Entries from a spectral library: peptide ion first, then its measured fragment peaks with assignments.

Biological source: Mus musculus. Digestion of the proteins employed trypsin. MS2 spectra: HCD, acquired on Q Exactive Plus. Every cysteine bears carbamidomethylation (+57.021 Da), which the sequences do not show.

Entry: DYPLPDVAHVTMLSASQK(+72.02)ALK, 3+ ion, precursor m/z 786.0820
110.071 → 15 immonium H
120.081 → 14
129.102 → 10 y1-H2O
136.076 → 31 immonium Y
147.113 → 11 y1
156.103 → 19
157.134 → 16
169.134 → 16
170.118 → 33
173.484 → 14
175.119 → 12
183.150 → 79
185.129 → 24
185.165 → 10
187.145 → 18
197.128 → 19
211.145 → 24
213.088 → 19
233.092 → 9
244.093 → 19
251.103 → 100 a2
279.097 → 20 b2
284.198 → 12
308.171 → 11 internal VAH
312.157 → 12 internal PDV
331.236 → 9 y3
357.177 → 11
376.153 → 12 b3
383.195 → 11 internal PDVA
427.220 → 10
492.256 → 17
517.273 → 9
520.257 → 23
531.352 → 12 y4
540.272 → 11
588.296 → 13
619.322 → 24 internal PDVAHV
703.332 → 12
714.378 → 15
720.374 → 11
746.445 → 13 y6
800.506 → 19
801.498 → 9
817.477 → 13 y7
821.459 → 12
879.449 → 11
904.509 → 24 y8
914.502 → 17
934.505 → 37 y17^2
1017.585 → 17 y9
1024.542 → 14
1027.582 → 13
1029.558 → 11
1047.457 → 14
1103.596 → 11
1126.626 → 26
1131.578 → 14
1148.628 → 9 y10
1158.626 → 12
1202.663 → 15
1249.693 → 35 y11
1261.596 → 12
1348.732 → 16 y12
1349.764 → 11
Reliability: 0.90

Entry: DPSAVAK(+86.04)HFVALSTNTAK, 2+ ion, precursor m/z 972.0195
110.072 → 49 immonium H
129.102 → 48 y1-H2O
130.087 → 26 y1-NH3
147.113 → 46 y1
149.814 → 35
170.118 → 53
175.119 → 18
185.092 → 46 a2
187.144 → 22
213.088 → 27 b2
216.098 → 18 internal TN
218.150 → 39 y2
238.119 → 19 internal PSA-H2O
256.130 → 31 internal PSA
264.098 → 16
282.109 → 87 b3-H2O
285.135 → 20 internal HF
300.120 → 43 b3
319.199 → 42 y3
327.204 → 18
335.135 → 20
352.200 → 17 internal K(+86.04)H
353.146 → 100 b4-H2O
355.199 → 21 internal PSAV
371.156 → 65 b4
423.237 → 16 internal AK(+86.04)H
426.237 → 18 internal PSAVA
433.241 → 31 y4
442.238 → 24
455.239 → 18 internal HFVA
470.225 → 74 b5
534.291 → 30 y5
541.262 → 81 b6
570.303 → 25 internal AK(+86.04)HF
594.825 → 17 y11^2
605.321 → 19 b11^2
621.322 → 59 y6
669.374 → 34
734.407 → 33 y7
737.403 → 15 y13^2
740.417 → 30
755.401 → 41 b7
777.426 → 16
805.446 → 67 y8
864.454 → 18
892.461 → 38 b8
904.521 → 46 y9
914.508 → 34 y17^2
924.493 → 18
935.494 → 21
936.511 → 26
1023.564 → 23
1024.542 → 15
1039.525 → 34 b9
1051.578 → 81 y10
1138.591 → 34 b10
1170.618 → 15 y11-H2O
1188.635 → 99 y11
1190.628 → 16
1209.624 → 41 b11
1322.723 → 22 b12
1402.785 → 25 y12
1473.812 → 33 y13
1935.079 → 16
Reliability: 0.90